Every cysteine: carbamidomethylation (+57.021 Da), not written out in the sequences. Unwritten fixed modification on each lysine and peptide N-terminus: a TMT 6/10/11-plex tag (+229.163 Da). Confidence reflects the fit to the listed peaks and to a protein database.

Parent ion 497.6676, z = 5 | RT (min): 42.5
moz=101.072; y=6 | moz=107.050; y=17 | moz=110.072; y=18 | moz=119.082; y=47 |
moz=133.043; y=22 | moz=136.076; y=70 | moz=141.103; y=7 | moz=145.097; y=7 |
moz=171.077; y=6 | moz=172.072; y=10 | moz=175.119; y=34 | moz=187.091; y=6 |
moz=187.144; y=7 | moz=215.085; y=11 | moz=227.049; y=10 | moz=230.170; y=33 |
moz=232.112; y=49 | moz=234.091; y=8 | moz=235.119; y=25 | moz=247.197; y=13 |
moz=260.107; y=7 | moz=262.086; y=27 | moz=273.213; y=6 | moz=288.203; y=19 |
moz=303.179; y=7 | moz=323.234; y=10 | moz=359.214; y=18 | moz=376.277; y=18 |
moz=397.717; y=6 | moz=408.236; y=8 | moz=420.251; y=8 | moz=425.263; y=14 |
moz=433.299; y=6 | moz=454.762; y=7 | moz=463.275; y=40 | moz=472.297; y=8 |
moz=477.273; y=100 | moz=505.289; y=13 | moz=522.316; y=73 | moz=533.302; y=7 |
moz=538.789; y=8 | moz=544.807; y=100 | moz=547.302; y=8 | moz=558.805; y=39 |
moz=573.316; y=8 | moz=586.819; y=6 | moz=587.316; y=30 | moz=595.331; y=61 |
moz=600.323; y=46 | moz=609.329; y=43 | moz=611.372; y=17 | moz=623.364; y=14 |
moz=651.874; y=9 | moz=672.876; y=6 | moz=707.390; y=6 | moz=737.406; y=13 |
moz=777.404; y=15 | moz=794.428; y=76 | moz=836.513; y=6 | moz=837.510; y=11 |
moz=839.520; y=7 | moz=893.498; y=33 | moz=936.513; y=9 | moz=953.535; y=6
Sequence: EIRPGGNYTITCVGNTPHLR (high)
Modifications: only the fixed ones
Molecular formula: C104[13C]4H175N32[15N]O32S
Calculated monoisotopic mass: 2483.2906 Da
Error: +4.4 ppm
Backbone bonds with an ion: 14 of 19
Protein: Titin (Ttn, A2ASS6)
Location: 7198-7217
Organism: Mus musculus
Measured neutral mass: 2483.302 Da
Explained peaks: 110.072 = H immonium; 133.043 = C(cam) immonium; 136.076 = Y immonium; 172.072 = internal GN; 175.119 = y1; 230.170 = whole tag; 232.112 = internal CV-CO; 234.091 = internal TC-CO; 235.119 = internal PH; 260.107 = internal CV; 262.086 = internal TC; 288.203 = y2; 303.179 = y5-H2O(2+); 359.214 = b1; 397.717 = y7(2+); 408.236 = y3-NH3; 420.251 = b6(2+); 425.263 = y3; 472.297 = b2; 477.273 = b7(2+); 505.289 = y4-NH3; 522.316 = y4; 558.805 = b8(2+); 600.323 = b9-H2O(2+); 609.329 = b9(2+); 611.372 = b3-NH3; 623.364 = y5; 707.390 = b11-H2O(2+); 737.406 = y6; 777.404 = y7-NH3; 794.428 = y7; 893.498 = y8; 936.513 = b7-NH3; 953.535 = b7

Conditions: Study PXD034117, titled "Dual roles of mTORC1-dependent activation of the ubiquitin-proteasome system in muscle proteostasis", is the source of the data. In terms of species, the sample is from Mus musculus. Proteolysis was carried out with trypsin. The experiment used Q Exactive HF as its mass spectrometer.